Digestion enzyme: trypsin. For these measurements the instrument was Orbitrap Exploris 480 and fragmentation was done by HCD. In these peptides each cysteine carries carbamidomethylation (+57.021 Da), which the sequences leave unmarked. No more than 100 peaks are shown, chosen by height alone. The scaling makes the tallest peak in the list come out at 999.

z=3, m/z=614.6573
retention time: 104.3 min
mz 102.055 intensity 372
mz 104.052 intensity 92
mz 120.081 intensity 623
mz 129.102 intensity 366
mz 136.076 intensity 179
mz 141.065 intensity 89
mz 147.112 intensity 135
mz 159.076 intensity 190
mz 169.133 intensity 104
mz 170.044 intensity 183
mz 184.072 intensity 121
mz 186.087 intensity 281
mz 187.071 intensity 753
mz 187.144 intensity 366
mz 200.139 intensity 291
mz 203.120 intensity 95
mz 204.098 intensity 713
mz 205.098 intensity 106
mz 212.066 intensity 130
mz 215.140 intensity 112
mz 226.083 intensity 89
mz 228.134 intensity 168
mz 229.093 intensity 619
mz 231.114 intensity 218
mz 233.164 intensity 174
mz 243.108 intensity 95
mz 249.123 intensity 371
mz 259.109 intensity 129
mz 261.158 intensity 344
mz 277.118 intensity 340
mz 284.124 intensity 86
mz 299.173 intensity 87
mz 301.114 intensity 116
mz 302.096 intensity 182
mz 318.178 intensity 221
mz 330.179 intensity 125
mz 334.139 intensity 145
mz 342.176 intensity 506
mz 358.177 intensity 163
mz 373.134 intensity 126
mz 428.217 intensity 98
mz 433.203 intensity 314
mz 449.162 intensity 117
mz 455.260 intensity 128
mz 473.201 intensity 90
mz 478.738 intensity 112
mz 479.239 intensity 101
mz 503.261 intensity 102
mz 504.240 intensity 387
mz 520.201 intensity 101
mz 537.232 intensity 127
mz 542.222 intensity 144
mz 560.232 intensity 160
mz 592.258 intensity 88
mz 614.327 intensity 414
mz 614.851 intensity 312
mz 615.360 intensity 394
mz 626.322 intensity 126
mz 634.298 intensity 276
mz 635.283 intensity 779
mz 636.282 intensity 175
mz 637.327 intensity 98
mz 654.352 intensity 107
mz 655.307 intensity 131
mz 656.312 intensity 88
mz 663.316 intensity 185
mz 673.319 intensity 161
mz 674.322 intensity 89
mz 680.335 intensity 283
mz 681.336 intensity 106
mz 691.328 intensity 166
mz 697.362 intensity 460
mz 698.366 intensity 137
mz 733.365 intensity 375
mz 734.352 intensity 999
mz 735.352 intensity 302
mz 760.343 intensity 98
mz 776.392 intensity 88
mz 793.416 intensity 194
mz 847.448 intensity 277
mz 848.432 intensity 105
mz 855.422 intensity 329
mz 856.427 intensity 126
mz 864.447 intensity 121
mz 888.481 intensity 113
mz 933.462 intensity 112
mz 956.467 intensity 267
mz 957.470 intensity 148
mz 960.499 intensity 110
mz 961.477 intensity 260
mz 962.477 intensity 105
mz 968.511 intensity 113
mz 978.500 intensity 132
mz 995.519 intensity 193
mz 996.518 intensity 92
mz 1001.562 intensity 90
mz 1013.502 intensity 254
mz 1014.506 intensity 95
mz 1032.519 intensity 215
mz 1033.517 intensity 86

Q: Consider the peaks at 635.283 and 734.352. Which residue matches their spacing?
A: The separation is 99.069, consistent with valine (V) at residue mass 99.068.

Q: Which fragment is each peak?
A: 734.352 is y7 | 635.283 is y6 | 229.093 is b2 | 342.176 is b3 | 697.362 is b7 | 504.240 is y5 | 129.102 is y1-H2O | 261.158 is y2 | 433.203 is y4 | 735.352 is y7 iso1 | 680.335 is b7-NH3 | 847.448 is y8 | 961.477 is y9 | 318.178 is y3 | 1032.519 is y10 | 793.416 is b8-NH3 | 995.519 is b10 | 636.282 is y6 iso1 | 698.366 is b7 iso1 | 147.112 is y1 | 978.500 is b10-NH3 | 212.066 is b2-NH3 | 455.260 is b4 | 626.322 is b6 | 864.447 is y17²⁺ | 681.336 is b7-NH3 iso1 | 962.477 is y9 iso1 | 243.108 is int. GNA | 104.052 is imm M | 996.518 is b10 iso1 | 299.173 is int. NAL | 1033.517 is y10 iso1

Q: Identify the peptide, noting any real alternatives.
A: NNLLGNALANIVMAN(+0.98)GNK (firm)

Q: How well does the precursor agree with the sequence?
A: Calculation gives m/z 614.6561, hence an error of +1.9 ppm.